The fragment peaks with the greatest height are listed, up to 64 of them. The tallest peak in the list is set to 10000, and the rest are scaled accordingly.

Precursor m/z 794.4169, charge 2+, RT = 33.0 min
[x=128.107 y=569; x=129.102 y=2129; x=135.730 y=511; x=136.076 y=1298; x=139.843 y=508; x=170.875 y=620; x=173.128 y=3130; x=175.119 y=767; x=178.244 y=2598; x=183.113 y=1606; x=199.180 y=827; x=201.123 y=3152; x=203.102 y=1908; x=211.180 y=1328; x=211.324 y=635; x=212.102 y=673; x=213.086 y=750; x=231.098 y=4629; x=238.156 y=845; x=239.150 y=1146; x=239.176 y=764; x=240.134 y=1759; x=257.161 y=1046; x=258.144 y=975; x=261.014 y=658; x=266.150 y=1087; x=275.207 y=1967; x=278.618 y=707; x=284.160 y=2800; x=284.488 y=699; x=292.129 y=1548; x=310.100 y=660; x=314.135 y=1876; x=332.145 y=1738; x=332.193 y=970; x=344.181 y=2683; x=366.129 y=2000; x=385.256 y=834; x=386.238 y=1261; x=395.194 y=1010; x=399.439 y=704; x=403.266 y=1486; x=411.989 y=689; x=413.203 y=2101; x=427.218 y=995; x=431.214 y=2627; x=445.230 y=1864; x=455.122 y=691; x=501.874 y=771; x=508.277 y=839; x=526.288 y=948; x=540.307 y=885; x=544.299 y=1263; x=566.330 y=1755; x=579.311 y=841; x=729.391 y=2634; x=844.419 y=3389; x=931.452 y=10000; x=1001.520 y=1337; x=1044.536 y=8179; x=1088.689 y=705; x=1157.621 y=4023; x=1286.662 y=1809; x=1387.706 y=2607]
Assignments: y7 (931.452), y8 (1044.536), internal TE (231.098), y9 (1157.621), y6 (844.419), b2 (201.123), a2 (173.128), b3-H2O (284.160), internal TEL (344.181), y5 (729.391), b4 (431.214), y11 (1387.706), y1-H2O (129.102), b4-H2O (413.203), internal SDY (366.129), y2 (275.207), internal TT (203.102), internal TTE-H2O (314.135), internal TTEL (445.230), y10 (1286.662), y4 (566.330), internal TTE (332.145), b2-H2O (183.113), internal YQ (292.129), y3 (403.266), imm(Y) (136.076), b5 (544.299), y3-NH3 (386.238), internal QK (257.161), b5-H2O (526.288), y9(2+) (579.311), y3-H2O (385.256), internal TE-H2O (213.086)
Possible identities:
  VTTELLSDYYQKK (99%)
PTMs: none | Molecular formula: C72H114N16O24 | Precursor error: +0.0 ppm | Explained intensity: 75% | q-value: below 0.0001 | Neutral mass: 1586.819 Da

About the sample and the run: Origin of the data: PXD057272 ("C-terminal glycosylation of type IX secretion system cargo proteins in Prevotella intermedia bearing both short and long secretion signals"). Material from Prevotella intermedia ATCC 25611 = DSM 20706 was analysed. Sample details: strain: ATCC 25611; medium: brain-heart infusion and tryptic soy broth with hemin, vitamin K and cysteine; time: 24 h growth. The sample was digested using trypsin. Measured on Orbitrap Fusion Lumos.